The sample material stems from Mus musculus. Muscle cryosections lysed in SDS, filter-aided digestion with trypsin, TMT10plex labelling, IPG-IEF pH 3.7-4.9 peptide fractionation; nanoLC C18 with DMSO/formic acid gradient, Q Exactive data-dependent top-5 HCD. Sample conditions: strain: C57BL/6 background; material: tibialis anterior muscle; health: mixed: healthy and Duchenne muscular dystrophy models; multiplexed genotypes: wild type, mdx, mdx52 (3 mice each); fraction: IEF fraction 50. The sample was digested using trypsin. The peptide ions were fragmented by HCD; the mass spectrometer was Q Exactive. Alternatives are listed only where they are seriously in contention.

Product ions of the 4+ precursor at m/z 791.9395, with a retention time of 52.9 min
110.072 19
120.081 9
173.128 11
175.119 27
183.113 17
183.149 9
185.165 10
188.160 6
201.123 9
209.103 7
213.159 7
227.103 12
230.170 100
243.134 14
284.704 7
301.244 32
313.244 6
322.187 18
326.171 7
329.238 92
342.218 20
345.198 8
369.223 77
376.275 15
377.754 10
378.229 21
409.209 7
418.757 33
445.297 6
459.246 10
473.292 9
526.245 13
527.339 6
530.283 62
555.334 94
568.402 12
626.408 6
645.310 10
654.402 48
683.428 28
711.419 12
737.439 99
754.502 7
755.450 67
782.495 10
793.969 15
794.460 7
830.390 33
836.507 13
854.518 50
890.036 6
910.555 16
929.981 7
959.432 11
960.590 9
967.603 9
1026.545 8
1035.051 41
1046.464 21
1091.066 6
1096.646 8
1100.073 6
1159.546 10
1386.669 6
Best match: [TMT6plex]-VPEVTVLEPLK[TMT6plex]DVQLSEGQDAHFR - 0.99
Formula: C136[13C]8H232N34[15N]2O43
Calculated monoisotopic mass: 3163.7283 Da
Precursor mass error: +0.2 ppm
Share of listed intensity explained: 79%
Bond coverage: 18 of 23
Protein match: Obscurin (Obscn, A2AAJ9)
Residues: 5193-5216
Protein's organism: Mus musculus
Order taken from the database: P2-E3, P9-L10, K11-D12, V13-Q14, G18-Q19
Matched peaks: 230.170 (intact tag), 737.439 (b5-H2O), 555.334 (b3), 329.238 (b1), 755.450 (b5), 530.283 (y4), 854.518 (b6), 654.402 (b4), 1035.051 (y16 2+), 830.390 (y7), 301.244 (a1), 683.428 (internal-PLK[TMT6plex]D), 175.119 (y1), 1046.464 (y9), 110.072 (imm(H)), 322.187 (y2), 183.113 (internal-VT-H2O), 910.555 (internal-PLK[TMT6plex]DVQ), 243.134 (internal-LE), 836.507 (b6-H2O), 227.103 (internal-PE), 568.402 (internal-PLK[TMT6plex]), 173.128 (internal-VT-CO), 959.432 (y8), 645.310 (y5), 459.246 (y3), 185.165 (internal-VL-CO), 1159.546 (y10), 782.495 (internal-PLK[TMT6plex]DV), 967.603 (b7), 473.292 (internal-K[TMT6plex]D), 201.123 (internal-VT), 120.081 (imm(F)), 1026.545 (y16-NH3 2+), 1096.646 (b8), 929.981 (y14 2+), 209.103 (internal-AH), 326.171 (internal-PEV), 213.159 (internal-VL), 1091.066 (y17-NH3 2+), 890.036 (b12 2+), 1386.669 (y12), 445.297 (internal-K[TMT6plex]D-CO), 626.408 (a4), 527.339 (a3)